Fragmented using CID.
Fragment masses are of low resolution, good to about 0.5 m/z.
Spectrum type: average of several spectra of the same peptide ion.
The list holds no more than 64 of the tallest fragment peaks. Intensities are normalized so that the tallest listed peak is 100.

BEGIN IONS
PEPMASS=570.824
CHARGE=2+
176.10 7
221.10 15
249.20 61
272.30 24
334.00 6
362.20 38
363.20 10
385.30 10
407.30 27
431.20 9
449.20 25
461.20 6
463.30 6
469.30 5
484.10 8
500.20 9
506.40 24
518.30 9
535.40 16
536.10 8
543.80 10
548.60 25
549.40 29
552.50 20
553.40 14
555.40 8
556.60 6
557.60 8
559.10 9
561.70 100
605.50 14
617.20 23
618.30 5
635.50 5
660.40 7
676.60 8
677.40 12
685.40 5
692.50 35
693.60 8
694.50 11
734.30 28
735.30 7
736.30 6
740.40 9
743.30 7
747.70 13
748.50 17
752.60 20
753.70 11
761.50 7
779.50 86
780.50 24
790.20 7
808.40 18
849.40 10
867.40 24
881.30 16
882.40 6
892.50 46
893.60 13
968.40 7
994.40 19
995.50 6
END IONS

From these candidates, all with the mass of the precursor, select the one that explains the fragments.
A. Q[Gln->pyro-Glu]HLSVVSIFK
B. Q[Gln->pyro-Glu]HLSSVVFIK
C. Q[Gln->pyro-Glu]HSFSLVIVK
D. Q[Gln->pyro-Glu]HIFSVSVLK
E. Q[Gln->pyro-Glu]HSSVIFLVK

Answer: B
b and y ions matched in the spectrum: 10 for A, 14 for B, 3 for C, 6 for D and 5 for E.

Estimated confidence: 99%
Peak annotations: 561.70 parent-H2O++, 779.50 y7, 249.20 b2, 892.50 y8, 362.20 b3, 692.50 y6, 734.30 b7, 407.30 y3, 449.20 b4, 506.40 y4, 780.50 y7 M+1, 617.20 b6-H2O, 994.40 b9, 881.30 b8, 221.10 a2, 605.50 y5, 893.60 y8 M+1, 363.20 b3 M+1, 431.20 b4-H2O, 518.30 b5-H2O, 536.10 b5, 693.60 y6 M+1, 735.30 b7 M+1, 761.50 y7-H2O, 995.50 b9 M+1, 882.40 b8 M+1, 635.50 b6